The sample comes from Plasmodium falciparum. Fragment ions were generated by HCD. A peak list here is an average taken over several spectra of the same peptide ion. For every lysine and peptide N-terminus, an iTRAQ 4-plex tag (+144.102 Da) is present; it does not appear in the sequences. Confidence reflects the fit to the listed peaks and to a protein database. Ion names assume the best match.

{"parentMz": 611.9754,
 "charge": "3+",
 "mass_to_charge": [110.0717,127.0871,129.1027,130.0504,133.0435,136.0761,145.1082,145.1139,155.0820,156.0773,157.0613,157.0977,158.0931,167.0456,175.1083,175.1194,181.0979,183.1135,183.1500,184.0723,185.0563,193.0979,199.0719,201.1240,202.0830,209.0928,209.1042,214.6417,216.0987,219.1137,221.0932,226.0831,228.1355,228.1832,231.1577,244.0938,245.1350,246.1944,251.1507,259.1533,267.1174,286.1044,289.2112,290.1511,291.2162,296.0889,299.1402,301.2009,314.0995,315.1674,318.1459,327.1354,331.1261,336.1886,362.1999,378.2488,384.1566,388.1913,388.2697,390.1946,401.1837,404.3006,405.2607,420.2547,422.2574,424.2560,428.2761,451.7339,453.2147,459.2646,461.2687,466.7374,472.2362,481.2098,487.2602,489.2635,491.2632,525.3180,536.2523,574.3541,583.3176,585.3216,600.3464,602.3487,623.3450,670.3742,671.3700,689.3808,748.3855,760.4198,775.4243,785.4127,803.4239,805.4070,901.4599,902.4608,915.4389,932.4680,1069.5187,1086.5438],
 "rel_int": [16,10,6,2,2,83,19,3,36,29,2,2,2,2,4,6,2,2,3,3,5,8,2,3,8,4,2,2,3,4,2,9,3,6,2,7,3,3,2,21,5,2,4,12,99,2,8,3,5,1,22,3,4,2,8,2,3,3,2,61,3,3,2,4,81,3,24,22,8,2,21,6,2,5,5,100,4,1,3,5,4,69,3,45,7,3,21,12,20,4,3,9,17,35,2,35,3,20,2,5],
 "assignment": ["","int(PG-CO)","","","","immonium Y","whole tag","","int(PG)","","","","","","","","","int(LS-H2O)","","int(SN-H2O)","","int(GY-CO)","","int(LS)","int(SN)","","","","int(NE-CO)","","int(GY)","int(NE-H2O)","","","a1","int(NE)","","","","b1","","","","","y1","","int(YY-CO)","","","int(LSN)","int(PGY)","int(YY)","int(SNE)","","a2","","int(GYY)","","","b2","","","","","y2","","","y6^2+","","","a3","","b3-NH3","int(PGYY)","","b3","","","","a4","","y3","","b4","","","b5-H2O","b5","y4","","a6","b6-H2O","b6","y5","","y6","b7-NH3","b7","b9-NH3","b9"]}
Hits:
1. NMVLSNEPGYYMK (confidence 99%)
Modifications: only the fixed ones; Formula: C76[13C]6H128N18[15N]2O23S2; Protein: Aminopeptidase P (APP, A0A144A2H0); Location: 670-682; Species: Plasmodium falciparum